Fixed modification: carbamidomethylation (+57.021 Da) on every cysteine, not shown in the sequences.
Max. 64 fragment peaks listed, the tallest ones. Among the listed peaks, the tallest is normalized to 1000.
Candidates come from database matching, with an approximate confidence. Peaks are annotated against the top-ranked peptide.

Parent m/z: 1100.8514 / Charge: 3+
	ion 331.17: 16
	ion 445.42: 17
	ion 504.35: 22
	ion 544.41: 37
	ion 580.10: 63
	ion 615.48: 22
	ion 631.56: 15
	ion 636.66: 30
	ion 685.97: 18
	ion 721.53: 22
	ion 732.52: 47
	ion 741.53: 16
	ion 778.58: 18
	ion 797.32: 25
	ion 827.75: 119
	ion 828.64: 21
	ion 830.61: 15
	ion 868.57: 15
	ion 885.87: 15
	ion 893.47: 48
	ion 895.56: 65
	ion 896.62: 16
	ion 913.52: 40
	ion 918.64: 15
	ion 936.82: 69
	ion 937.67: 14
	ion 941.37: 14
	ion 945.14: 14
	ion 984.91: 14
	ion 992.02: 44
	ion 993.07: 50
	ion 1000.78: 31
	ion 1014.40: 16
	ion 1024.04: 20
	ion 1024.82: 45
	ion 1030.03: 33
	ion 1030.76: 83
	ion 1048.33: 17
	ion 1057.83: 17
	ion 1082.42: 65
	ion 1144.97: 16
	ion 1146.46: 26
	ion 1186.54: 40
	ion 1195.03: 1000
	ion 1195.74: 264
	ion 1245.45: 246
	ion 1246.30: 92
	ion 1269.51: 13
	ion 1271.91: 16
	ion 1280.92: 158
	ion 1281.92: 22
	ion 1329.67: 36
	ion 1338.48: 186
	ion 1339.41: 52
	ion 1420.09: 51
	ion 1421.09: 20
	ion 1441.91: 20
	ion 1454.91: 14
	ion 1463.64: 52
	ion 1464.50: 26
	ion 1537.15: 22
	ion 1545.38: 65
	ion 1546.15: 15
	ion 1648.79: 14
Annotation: y4 at 504.35, y9^2 at 544.41, y13 at 1441.91, y13^2 at 721.53, y15^2 +PD at 827.75, y17^2 +SM at 936.82, y18^2 +Q at 1000.78, y19^2 +Y at 1082.42, y21^2 +PQ at 1195.03, y22^2 +T at 1245.45, y23^2 +A at 1280.92, y24^2 +D at 1338.48, b8 at 913.52, b8-18 at 895.56, b8-18+i at 896.62
Proposed sequence: LVYSYDATPQYQSMPDAVIAPRNTDEISR (0.90)
Molecular formula: C144H222N38O49S
Mass error: -13.5 ppm
Explained intensity: 56%
Cleavages seen: 11 of 28
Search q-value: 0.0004
From protein: Glycolate oxidase subunit GlcD (glcD, P94535)
Protein positions: 27-55
Organism: Bacillus subtilis
Neutral mass: 3299.532 Da
Residues whose order the peaks leave open: L1-Y5, P9-Q10, S13-M14, P15-D16, A17-A20, P21-D25, E26-R29

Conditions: The analysed material came from Bacillus subtilis subsp. subtilis str. 168. Conditions of this sample: strain: 168 trp+; material: cells (intracellular proteins); extract: Arg-C digest; method: LTQ Orbitrap Elite, CID. The data were collected using CID fragmentation. Fragments were measured at unit resolution, so match them within 0.5 m/z.